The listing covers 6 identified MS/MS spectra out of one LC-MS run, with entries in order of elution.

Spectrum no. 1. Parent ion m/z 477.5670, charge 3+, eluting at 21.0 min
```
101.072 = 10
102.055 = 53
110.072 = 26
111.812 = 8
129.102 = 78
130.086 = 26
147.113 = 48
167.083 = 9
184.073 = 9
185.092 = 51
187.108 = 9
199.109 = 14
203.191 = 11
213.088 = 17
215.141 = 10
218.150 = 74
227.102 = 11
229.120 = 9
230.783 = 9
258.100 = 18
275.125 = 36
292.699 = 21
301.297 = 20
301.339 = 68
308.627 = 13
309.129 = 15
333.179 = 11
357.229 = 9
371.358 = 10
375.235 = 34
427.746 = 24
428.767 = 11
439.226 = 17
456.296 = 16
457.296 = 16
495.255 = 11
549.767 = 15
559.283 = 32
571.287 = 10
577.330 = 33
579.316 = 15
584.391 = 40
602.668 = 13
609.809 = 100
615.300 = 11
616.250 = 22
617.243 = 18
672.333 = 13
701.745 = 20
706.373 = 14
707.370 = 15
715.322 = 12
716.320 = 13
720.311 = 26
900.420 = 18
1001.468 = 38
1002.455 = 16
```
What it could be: {"DPTQRLGGGSEDAK": 0.99}
Intensity explained: 43%
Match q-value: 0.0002
Annotation:
```
101.072 = 10 "immonium Q"
102.055 = 53 "immonium E"
110.072 = 26 "?"
111.812 = 8 "?"
129.102 = 78 "y1-H2O"
130.086 = 26 "y1-NH3"
147.113 = 48 "y1"
167.083 = 9 "?"
184.073 = 9 "?"
185.092 = 51 "a2"
187.108 = 9 "?"
199.109 = 14 "?"
203.191 = 11 "?"
213.088 = 17 "b2"
215.141 = 10 "?"
218.150 = 74 "y2"
227.102 = 11 "?"
229.120 = 9 "?"
230.783 = 9 "?"
258.100 = 18 "?"
275.125 = 36 "?"
292.699 = 21 "?"
301.297 = 20 "?"
301.339 = 68 "?"
308.627 = 13 "?"
309.129 = 15 "?"
333.179 = 11 "y3"
357.229 = 9 "?"
371.358 = 10 "?"
375.235 = 34 "?"
427.746 = 24 "?"
428.767 = 11 "?"
439.226 = 17 "y13+++"
456.296 = 16 "?"
457.296 = 16 "?"
495.255 = 11 "y10++"
549.767 = 15 "b11++"
559.283 = 32 "y11++"
571.287 = 10 "?"
577.330 = 33 "?"
579.316 = 15 "?"
584.391 = 40 "?"
602.668 = 13 "?"
609.809 = 100 "y12++"
615.300 = 11 "?"
616.250 = 22 "?"
617.243 = 18 "?"
672.333 = 13 "?"
701.745 = 20 "?"
706.373 = 14 "?"
707.370 = 15 "?"
715.322 = 12 "?"
716.320 = 13 "?"
720.311 = 26 "y8"
900.420 = 18 "?"
1001.468 = 38 "?"
1002.455 = 16 "?"
```

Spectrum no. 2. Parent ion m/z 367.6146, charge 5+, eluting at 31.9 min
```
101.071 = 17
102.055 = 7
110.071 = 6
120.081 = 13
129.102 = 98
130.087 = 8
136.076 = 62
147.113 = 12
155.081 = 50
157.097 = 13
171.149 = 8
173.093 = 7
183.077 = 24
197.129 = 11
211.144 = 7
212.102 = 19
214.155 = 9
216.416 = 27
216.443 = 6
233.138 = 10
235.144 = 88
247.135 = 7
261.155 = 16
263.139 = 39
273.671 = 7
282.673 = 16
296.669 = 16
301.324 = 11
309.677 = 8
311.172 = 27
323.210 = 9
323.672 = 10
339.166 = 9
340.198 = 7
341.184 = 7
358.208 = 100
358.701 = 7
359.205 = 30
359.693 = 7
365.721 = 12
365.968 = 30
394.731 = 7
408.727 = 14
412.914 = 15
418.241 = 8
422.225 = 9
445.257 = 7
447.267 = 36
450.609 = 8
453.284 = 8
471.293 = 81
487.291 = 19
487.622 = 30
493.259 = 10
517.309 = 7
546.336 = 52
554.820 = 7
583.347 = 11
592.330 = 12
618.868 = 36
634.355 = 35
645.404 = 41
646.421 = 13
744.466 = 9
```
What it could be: {"EAGVQIAGRHAVVVGRSK": 0.90}
Intensity explained: 31%
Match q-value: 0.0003
Annotation:
```
101.071 = 17 "immonium Q"
102.055 = 7 "a1"
110.071 = 6 "immonium H"
120.081 = 13 "?"
129.102 = 98 "y1-H2O"
130.087 = 8 "y1-NH3"
136.076 = 62 "?"
147.113 = 12 "y1"
155.081 = 50 "?"
157.097 = 13 "?"
171.149 = 8 "?"
173.093 = 7 "a2"
183.077 = 24 "b2-H2O"
197.129 = 11 "?"
211.144 = 7 "?"
212.102 = 19 "?"
214.155 = 9 "?"
216.416 = 27 "?"
216.443 = 6 "?"
233.138 = 10 "?"
235.144 = 88 "?"
247.135 = 7 "?"
261.155 = 16 "?"
263.139 = 39 "?"
273.671 = 7 "y5++"
282.673 = 16 "?"
296.669 = 16 "?"
301.324 = 11 "?"
309.677 = 8 "?"
311.172 = 27 "?"
323.210 = 9 "y6++"
323.672 = 10 "?"
339.166 = 9 "b4-H2O"
340.198 = 7 "?"
341.184 = 7 "?"
358.208 = 100 "?"
358.701 = 7 "?"
359.205 = 30 "?"
359.693 = 7 "?"
365.721 = 12 "?"
365.968 = 30 "?"
394.731 = 7 "?"
408.727 = 14 "?"
412.914 = 15 "y12+++"
418.241 = 8 "?"
422.225 = 9 "internal-AGRH"
445.257 = 7 "?"
447.267 = 36 "y4"
450.609 = 8 "y13+++"
453.284 = 8 "?"
471.293 = 81 "?"
487.291 = 19 "?"
487.622 = 30 "?"
493.259 = 10 "?"
517.309 = 7 "?"
546.336 = 52 "y5"
554.820 = 7 "?"
583.347 = 11 "y11++"
592.330 = 12 "?"
618.868 = 36 "y12++"
634.355 = 35 "?"
645.404 = 41 "y6"
646.421 = 13 "?"
744.466 = 9 "y7"
```

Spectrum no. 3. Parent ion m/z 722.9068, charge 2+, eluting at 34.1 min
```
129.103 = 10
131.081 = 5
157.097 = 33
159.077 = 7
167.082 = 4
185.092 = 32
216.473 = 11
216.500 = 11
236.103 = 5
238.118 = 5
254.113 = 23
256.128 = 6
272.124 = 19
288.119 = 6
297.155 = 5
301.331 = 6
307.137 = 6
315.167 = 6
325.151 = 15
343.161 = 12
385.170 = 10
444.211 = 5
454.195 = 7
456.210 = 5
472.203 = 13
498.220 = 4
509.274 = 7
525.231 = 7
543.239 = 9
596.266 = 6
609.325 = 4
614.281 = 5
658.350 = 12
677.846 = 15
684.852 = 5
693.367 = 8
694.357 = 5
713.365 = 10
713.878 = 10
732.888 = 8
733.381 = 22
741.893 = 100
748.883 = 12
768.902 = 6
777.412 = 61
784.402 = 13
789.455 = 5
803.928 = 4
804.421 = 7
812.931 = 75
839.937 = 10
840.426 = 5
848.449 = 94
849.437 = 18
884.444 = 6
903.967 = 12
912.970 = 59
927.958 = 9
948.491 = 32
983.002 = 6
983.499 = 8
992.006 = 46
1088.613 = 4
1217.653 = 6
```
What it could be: {"KVEALDSLQSRAK": 0.90}
Intensity explained: 3%
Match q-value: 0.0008
Annotation:
```
129.103 = 10 "y1-H2O"
131.081 = 5 "?"
157.097 = 33 "?"
159.077 = 7 "?"
167.082 = 4 "?"
185.092 = 32 "?"
216.473 = 11 "?"
216.500 = 11 "?"
236.103 = 5 "?"
238.118 = 5 "?"
254.113 = 23 "?"
256.128 = 6 "?"
272.124 = 19 "?"
288.119 = 6 "?"
297.155 = 5 "?"
301.331 = 6 "?"
307.137 = 6 "?"
315.167 = 6 "?"
325.151 = 15 "?"
343.161 = 12 "?"
385.170 = 10 "?"
444.211 = 5 "?"
454.195 = 7 "?"
456.210 = 5 "?"
472.203 = 13 "?"
498.220 = 4 "?"
509.274 = 7 "?"
525.231 = 7 "?"
543.239 = 9 "?"
596.266 = 6 "?"
609.325 = 4 "y11++"
614.281 = 5 "?"
658.350 = 12 "?"
677.846 = 15 "?"
684.852 = 5 "?"
693.367 = 8 "?"
694.357 = 5 "?"
713.365 = 10 "?"
713.878 = 10 "?"
732.888 = 8 "?"
733.381 = 22 "?"
741.893 = 100 "?"
748.883 = 12 "?"
768.902 = 6 "?"
777.412 = 61 "?"
784.402 = 13 "?"
789.455 = 5 "y7"
803.928 = 4 "?"
804.421 = 7 "?"
812.931 = 75 "?"
839.937 = 10 "?"
840.426 = 5 "?"
848.449 = 94 "?"
849.437 = 18 "?"
884.444 = 6 "?"
903.967 = 12 "?"
912.970 = 59 "?"
927.958 = 9 "?"
948.491 = 32 "?"
983.002 = 6 "?"
983.499 = 8 "?"
992.006 = 46 "?"
1088.613 = 4 "y10"
1217.653 = 6 "y11"
```
Likely also present: SPSAEAAAPPPGPRTRDNFTK/3 at m/z 723.03, with 185.092 -> b2 | 272.124 -> b3 | 343.161 -> b4 | 472.203 -> b5 | 509.274 -> y4 | 543.239 -> b6 | 614.281 -> b7

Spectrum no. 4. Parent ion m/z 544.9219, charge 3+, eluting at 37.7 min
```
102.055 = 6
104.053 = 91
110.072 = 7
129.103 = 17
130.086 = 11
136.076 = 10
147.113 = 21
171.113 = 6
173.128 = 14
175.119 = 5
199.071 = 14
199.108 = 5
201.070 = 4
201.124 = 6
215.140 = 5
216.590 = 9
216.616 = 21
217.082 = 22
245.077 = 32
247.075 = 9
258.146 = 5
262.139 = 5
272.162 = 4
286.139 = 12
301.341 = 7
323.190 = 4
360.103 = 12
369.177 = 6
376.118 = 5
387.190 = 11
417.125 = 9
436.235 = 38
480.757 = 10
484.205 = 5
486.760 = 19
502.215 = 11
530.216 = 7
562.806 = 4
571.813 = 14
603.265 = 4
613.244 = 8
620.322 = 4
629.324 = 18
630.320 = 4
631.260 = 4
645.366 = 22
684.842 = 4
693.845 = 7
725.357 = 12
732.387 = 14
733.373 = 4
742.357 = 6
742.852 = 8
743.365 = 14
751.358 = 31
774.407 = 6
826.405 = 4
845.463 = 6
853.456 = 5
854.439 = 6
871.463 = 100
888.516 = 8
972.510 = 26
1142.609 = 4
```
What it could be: {"VEDWMTAVLHEM(ox)R": 0.85}
Intensity explained: 37%
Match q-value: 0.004
Annotation:
```
102.055 = 6 "immonium E"
104.053 = 91 "immonium M"
110.072 = 7 "immonium H"
129.103 = 17 "?"
130.086 = 11 "?"
136.076 = 10 "?"
147.113 = 21 "?"
171.113 = 6 "?"
173.128 = 14 "?"
175.119 = 5 "y1"
199.071 = 14 "?"
199.108 = 5 "?"
201.070 = 4 "?"
201.124 = 6 "a2"
215.140 = 5 "?"
216.590 = 9 "?"
216.616 = 21 "?"
217.082 = 22 "?"
245.077 = 32 "?"
247.075 = 9 "?"
258.146 = 5 "?"
262.139 = 5 "?"
272.162 = 4 "?"
286.139 = 12 "?"
301.341 = 7 "?"
323.190 = 4 "?"
360.103 = 12 "?"
369.177 = 6 "?"
376.118 = 5 "?"
387.190 = 11 "?"
417.125 = 9 "?"
436.235 = 38 "y7++"
480.757 = 10 "?"
484.205 = 5 "?"
486.760 = 19 "y8++"
502.215 = 11 "?"
530.216 = 7 "?"
562.806 = 4 "?"
571.813 = 14 "?"
603.265 = 4 "?"
613.244 = 8 "?"
620.322 = 4 "?"
629.324 = 18 "?"
630.320 = 4 "?"
631.260 = 4 "?"
645.366 = 22 "?"
684.842 = 4 "?"
693.845 = 7 "?"
725.357 = 12 "?"
732.387 = 14 "?"
733.373 = 4 "?"
742.357 = 6 "?"
742.852 = 8 "?"
743.365 = 14 "?"
751.358 = 31 "?"
774.407 = 6 "?"
826.405 = 4 "?"
845.463 = 6 "?"
853.456 = 5 "y7-H2O"
854.439 = 6 "y7-NH3"
871.463 = 100 "y7"
888.516 = 8 "?"
972.510 = 26 "y8"
1142.609 = 4 "?"
```

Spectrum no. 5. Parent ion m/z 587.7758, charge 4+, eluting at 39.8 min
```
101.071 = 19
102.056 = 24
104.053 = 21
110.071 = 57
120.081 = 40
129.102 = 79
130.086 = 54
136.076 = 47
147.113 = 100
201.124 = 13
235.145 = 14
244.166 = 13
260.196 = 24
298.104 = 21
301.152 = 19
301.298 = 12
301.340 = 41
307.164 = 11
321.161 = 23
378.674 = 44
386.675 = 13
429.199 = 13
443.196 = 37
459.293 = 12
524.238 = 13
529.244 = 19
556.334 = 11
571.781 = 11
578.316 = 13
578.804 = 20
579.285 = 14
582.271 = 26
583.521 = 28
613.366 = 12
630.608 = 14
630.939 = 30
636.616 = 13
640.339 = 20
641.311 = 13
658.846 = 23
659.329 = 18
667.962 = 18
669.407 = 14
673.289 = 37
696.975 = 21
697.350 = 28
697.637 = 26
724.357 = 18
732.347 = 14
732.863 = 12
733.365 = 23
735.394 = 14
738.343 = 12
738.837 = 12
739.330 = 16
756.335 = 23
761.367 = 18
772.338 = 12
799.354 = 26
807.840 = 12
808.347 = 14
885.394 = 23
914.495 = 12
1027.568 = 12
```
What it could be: {"HRAFEDEM(ox)SGRSGHFEQAIK": 0.90}
Intensity explained: 55%
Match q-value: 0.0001
Annotation:
```
101.071 = 19 "immonium Q"
102.056 = 24 "immonium E"
104.053 = 21 "immonium M"
110.071 = 57 "immonium H"
120.081 = 40 "immonium F"
129.102 = 79 "y1-H2O"
130.086 = 54 "y1-NH3"
136.076 = 47 "?"
147.113 = 100 "y1"
201.124 = 13 "?"
235.145 = 14 "?"
244.166 = 13 "?"
260.196 = 24 "y2"
298.104 = 21 "?"
301.152 = 19 "?"
301.298 = 12 "?"
301.340 = 41 "?"
307.164 = 11 "?"
321.161 = 23 "b5++"
378.674 = 44 "b6++"
386.675 = 13 "?"
429.199 = 13 "?"
443.196 = 37 "b7++"
459.293 = 12 "y4"
524.238 = 13 "?"
529.244 = 19 "?"
556.334 = 11 "?"
571.781 = 11 "precursor-CH4SO++++"
578.316 = 13 "?"
578.804 = 20 "?"
579.285 = 14 "?"
582.271 = 26 "?"
583.521 = 28 "precursor-NH3++++"
613.366 = 12 "?"
630.608 = 14 "b16+++"
630.939 = 30 "b16+++ isotope"
636.616 = 13 "?"
640.339 = 20 "?"
641.311 = 13 "b5"
658.846 = 23 "y12++"
659.329 = 18 "?"
667.962 = 18 "?"
669.407 = 14 "?"
673.289 = 37 "b17+++"
696.975 = 21 "b18+++"
697.350 = 28 "?"
697.637 = 26 "?"
724.357 = 18 "?"
732.347 = 14 "y13++"
732.863 = 12 "?"
733.365 = 23 "?"
735.394 = 14 "y6"
738.343 = 12 "b6-H2O"
738.837 = 12 "?"
739.330 = 16 "b6-NH3"
756.335 = 23 "b6"
761.367 = 18 "?"
772.338 = 12 "?"
799.354 = 26 "?"
807.840 = 12 "?"
808.347 = 14 "?"
885.394 = 23 "b7"
914.495 = 12 "?"
1027.568 = 12 "?"
```

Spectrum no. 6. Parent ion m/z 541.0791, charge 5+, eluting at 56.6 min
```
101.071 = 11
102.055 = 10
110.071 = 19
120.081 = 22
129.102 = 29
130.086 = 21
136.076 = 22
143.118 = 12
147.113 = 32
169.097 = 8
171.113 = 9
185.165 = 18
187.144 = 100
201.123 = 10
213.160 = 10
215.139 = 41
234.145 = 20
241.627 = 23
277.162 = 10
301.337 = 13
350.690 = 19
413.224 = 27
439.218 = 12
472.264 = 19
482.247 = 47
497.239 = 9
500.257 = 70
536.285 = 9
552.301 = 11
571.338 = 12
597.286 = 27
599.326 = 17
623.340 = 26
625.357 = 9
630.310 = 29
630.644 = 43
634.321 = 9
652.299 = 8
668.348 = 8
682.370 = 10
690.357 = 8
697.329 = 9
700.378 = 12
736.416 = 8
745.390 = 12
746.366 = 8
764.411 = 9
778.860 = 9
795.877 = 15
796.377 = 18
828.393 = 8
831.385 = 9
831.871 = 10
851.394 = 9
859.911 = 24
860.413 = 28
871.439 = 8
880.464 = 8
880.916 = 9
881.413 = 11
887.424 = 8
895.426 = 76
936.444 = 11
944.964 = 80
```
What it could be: {"RAGQSVTIVAQYRPEEYSRFESK": 0.99}
Intensity explained: 77%
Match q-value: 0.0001
Annotation:
```
101.071 = 11 "immonium Q"
102.055 = 10 "immonium E"
110.071 = 19 "?"
120.081 = 22 "immonium F"
129.102 = 29 "y1-H2O"
130.086 = 21 "y1-NH3"
136.076 = 22 "immonium Y"
143.118 = 12 "internal-VA-CO"
147.113 = 32 "y1"
169.097 = 8 "?"
171.113 = 9 "internal-VA"
185.165 = 18 "internal-IV-CO"
187.144 = 100 "internal-TI-CO"
201.123 = 10 "internal-VT"
213.160 = 10 "internal-IV"
215.139 = 41 "internal-TI"
234.145 = 20 "y2"
241.627 = 23 "b5-H2O++"
277.162 = 10 "?"
301.337 = 13 "?"
350.690 = 19 "b7++"
413.224 = 27 "b4"
439.218 = 12 "?"
472.264 = 19 "a5"
482.247 = 47 "b5-H2O"
497.239 = 9 "?"
500.257 = 70 "b5"
536.285 = 9 "?"
552.301 = 11 "?"
571.338 = 12 "?"
597.286 = 27 "y14+++"
599.326 = 17 "b6"
623.340 = 26 "?"
625.357 = 9 "?"
630.310 = 29 "y15+++"
630.644 = 43 "y15+++ isotope"
634.321 = 9 "?"
652.299 = 8 "?"
668.348 = 8 "?"
682.370 = 10 "b7-H2O"
690.357 = 8 "?"
697.329 = 9 "?"
700.378 = 12 "b7"
736.416 = 8 "?"
745.390 = 12 "?"
746.366 = 8 "?"
764.411 = 9 "b14++"
778.860 = 9 "?"
795.877 = 15 "y12++"
796.377 = 18 "y12++ isotope"
828.393 = 8 "?"
831.385 = 9 "?"
831.871 = 10 "?"
851.394 = 9 "y13-NH3++"
859.911 = 24 "y13++"
860.413 = 28 "y13++ isotope"
871.439 = 8 "?"
880.464 = 8 "?"
880.916 = 9 "?"
881.413 = 11 "?"
887.424 = 8 "?"
895.426 = 76 "y14++"
936.444 = 11 "y15-NH3++"
944.964 = 80 "y15++"
```

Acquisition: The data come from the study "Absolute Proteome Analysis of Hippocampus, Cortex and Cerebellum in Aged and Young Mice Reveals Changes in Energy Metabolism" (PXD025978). Organism(s): Mus musculus. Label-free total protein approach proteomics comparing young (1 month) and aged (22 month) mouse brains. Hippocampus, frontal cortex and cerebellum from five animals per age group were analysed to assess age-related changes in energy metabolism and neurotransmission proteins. Conditions of this sample: strain: C57BL/10J; extract: SDS lysate, MED FASP LysC and trypsin digest. Enzyme used for proteolysis: trypsin. The peptide ions were fragmented by HCD; the mass spectrometer was Q Exactive HF.